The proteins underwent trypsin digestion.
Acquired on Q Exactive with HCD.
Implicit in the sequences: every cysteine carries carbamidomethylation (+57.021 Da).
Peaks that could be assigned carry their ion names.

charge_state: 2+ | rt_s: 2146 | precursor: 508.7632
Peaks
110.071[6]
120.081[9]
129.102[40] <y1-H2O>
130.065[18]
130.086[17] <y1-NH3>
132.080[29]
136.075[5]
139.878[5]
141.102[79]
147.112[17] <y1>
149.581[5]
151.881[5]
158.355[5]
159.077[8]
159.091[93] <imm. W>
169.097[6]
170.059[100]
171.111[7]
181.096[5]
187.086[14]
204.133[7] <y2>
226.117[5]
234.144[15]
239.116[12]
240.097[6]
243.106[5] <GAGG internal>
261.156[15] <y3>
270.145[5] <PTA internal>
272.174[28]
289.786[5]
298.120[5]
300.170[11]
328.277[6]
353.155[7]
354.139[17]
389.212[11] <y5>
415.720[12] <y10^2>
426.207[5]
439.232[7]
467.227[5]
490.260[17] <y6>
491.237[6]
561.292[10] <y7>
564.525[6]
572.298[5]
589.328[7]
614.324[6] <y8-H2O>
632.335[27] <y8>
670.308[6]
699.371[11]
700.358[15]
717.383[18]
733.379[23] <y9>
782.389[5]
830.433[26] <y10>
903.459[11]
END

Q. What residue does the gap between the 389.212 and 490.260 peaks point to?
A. Here the gap is 101.048, a match for threonine (T) with its residue mass of 101.048.

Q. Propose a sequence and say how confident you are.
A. WPTAATGAGGK
Estimated probability: 0.99

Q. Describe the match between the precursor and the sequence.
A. The expected m/z is 508.7616, making the error +3.1 ppm.

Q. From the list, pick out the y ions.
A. y1, y2, y3, y5, y6, y7, y8, y9 and y10.

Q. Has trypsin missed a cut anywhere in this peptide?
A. No.